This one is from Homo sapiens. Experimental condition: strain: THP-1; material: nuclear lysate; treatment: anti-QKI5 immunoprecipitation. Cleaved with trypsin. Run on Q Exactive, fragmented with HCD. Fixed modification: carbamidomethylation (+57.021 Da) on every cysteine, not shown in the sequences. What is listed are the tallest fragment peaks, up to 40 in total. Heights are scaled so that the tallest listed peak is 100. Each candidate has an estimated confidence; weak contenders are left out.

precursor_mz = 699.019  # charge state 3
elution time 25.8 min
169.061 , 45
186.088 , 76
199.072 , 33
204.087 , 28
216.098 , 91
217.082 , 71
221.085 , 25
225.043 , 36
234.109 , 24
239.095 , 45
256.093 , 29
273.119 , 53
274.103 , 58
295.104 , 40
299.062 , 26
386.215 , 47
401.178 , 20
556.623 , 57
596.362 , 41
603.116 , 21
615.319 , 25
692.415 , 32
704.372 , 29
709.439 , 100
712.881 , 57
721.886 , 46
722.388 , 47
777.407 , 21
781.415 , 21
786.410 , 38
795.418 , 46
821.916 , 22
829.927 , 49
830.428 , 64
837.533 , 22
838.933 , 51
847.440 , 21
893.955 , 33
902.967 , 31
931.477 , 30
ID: QTRPILKEQSSSSFSQGQS
Estimated confidence: 99%
Other candidates: n/a
Modifications: none | Chemical formula: C87H143N27O33 | Theoretical neutral mass: 2094.0342 Da | Intensity explained: 68% | From protein: Keratin, type I cytoskeletal 16 (KRT16, P08779) | Organism: Homo sapiens | Peptide ends: one end was not made by the enzyme | Order not shown by the fragments: Q1-R3, P4-I5, E8-S13, Q18-S19
Annotated peaks:
y2	234.109
b3	386.215
b5	596.362
b6	709.439
b7	837.533
b13++	721.886
b14++	795.418
b15++	838.933
b16++	902.967
b17++	931.477
y2-H2O	216.098
y2-NH3	217.082
y3-H2O	273.119
y3-NH3	274.103
y4-H2O	401.178
b6-NH3	692.415
b13-H2O++	712.881
b14-H2O++	786.410
b15-H2O++	829.927
b15-NH3++	830.428
b16-H2O++	893.955
int(QG)	186.088
b13++ M+1	722.388